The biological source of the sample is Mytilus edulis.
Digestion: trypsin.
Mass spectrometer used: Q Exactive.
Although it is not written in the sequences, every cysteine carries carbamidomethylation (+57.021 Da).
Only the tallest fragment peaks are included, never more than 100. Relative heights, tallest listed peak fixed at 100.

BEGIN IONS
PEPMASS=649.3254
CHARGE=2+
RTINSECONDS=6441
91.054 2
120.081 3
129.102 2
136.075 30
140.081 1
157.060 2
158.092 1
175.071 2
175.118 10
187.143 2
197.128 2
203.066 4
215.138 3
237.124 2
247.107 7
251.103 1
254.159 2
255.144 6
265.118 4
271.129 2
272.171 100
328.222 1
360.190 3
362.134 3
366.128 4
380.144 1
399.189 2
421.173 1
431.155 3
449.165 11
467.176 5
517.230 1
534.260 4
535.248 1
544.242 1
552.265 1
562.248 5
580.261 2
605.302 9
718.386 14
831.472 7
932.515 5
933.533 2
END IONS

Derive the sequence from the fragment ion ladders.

A precursor at m/z 649.3254 with charge 2+ means a neutral mass of 1296.636 Da.

y ladder as read from the C-terminus, with water plus a proton (19.018) as the base:
y1 175.118: +156.100 = R
y2 272.171: +97.053 = P
y4 534.260: +262.089 = possibly D + F, or M + M (order not shown)
y5 605.302: +71.042 = A
y6 718.386: +113.084 = L/I
y7 831.472: +113.086 = L/I
y8 932.515: +101.043 = T
Remaining mass between the last y ion and MH+: 365.13 = a gap of unknown composition

b-ion series, N-terminus onward, starting at 1.007 (a proton):
b2 203.066: +202.059 = possibly A + M, or D + S (order not shown)
b3 366.128: +163.062 = Y
b4 467.176: +101.048 = T
b5 580.261: +113.085 = L/I

That gives <202.059>YTLLA<262.089>PR; these steps do not settle the rest. Mass does not tell L from I, so L stands for either.

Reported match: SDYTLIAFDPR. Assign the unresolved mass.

The gap of 202.059 is SD, calculated 202.059.
The gap of 262.089 is FD, calculated 262.095.
The whole peptide comes to 1296.635 Da, against 1296.636 measured.

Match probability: 0.99
Annotated peaks: 175.118 -> y(1), 272.171 -> y(2), 534.260 -> y(4), 605.302 -> y(5), 718.386 -> y(6), 831.472 -> y(7), 932.515 -> y(8), 203.066 -> b(2), 366.128 -> b(3), 467.176 -> b(4), 580.261 -> b(5), 158.092 -> y(1)-NH3, 254.159 -> y(2)-H2O, 255.144 -> y(2)-NH3, 449.165 -> b(4)-H2O, 562.248 -> b(5)-H2O, 175.071 -> a(2), 552.265 -> a(5), 187.143 -> internal-TL-CO, 197.128 -> internal-TL-H2O, 215.138 -> internal-TL, 237.124 -> internal-YT-CO, 247.107 -> internal-YT-H2O, 265.118 -> internal-YT, 328.222 -> internal-TLI, 362.134 -> internal-DYT-H2O, 380.144 -> internal-DYT, 120.081 -> imm F, 136.075 -> imm Y